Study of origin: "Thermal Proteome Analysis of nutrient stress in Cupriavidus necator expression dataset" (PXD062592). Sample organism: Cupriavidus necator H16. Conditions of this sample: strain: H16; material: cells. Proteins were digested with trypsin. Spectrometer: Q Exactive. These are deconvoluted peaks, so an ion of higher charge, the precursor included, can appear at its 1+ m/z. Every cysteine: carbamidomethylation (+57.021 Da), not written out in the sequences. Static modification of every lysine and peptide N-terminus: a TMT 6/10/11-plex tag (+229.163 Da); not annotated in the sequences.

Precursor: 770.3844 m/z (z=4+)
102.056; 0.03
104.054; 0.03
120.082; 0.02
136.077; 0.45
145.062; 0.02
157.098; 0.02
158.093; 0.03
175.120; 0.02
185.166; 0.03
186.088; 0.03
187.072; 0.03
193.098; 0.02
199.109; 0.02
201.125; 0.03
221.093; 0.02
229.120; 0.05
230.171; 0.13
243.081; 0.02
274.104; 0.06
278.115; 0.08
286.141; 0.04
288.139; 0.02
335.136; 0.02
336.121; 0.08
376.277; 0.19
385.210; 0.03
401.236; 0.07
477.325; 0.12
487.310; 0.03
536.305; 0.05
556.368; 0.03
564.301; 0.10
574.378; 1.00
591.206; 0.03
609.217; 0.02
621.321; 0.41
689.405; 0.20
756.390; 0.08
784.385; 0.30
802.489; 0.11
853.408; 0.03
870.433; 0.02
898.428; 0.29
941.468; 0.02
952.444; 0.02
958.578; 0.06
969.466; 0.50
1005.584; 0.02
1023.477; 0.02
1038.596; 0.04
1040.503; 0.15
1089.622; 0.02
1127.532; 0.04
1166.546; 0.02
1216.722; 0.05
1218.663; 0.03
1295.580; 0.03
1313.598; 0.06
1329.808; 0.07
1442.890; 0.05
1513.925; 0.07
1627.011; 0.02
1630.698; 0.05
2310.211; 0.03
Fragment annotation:
- Imm-E, 102.056
- Imm-M, 104.054
- Imm-Y, 136.077
- SG internal, 145.062
- GV internal, 157.098
- NA-CO internal, 158.093
- NA internal, 186.088
- GE internal, 187.072
- YG-CO internal, 193.098
- PT internal, 199.109
- DL-CO internal, 201.125
- YG internal, 221.093
- DL internal, 229.120
- whole tag, 230.171
- SGE internal, 274.104
- NY internal, 278.115
- GDL internal, 286.141
- MGV internal, 288.139
- NYG internal, 335.136
- YGD internal, 336.121
- y1, 376.277
- GDLV internal, 385.210
- b2, 401.236
- y2, 477.325
- a3, 536.305
- y3-H2O, 556.368
- b3, 564.301
- y3, 574.378
- b4, 621.321
- y4, 689.405
- a5, 756.390
- b5, 784.385
- y5, 802.489
- a6, 870.433
- b6, 898.428
- a7, 941.468
- b7-NH3, 952.444
- y7, 958.578
- b7, 969.466
- b8-NH3, 1023.477
- b8, 1040.503
- y8, 1089.622
- b9, 1127.532
- b10-H2O, 1166.546
- y9, 1218.663
- b11-H2O, 1295.580
- b11, 1313.598
- b14-H2O, 1630.698
First choice: GNYGYNAASGEYGDLVEMGVLDPTK [very strong]
PTMs: only the fixed ones
Formula: C130[13C]8H210N30[15N]2O45S
Monoisotopic mass: 3077.5058 Da
Error: +0.9 ppm
Intensity explained: 90%
Cleavages seen: 17 of 24
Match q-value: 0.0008
From protein: Chaperonin GroEL (groEL, Q0KDR7)
Measured neutral mass: 3077.508 Da
Residues the ladder does not order: G1-N2, G10-E11, Y12-V16, G19-V20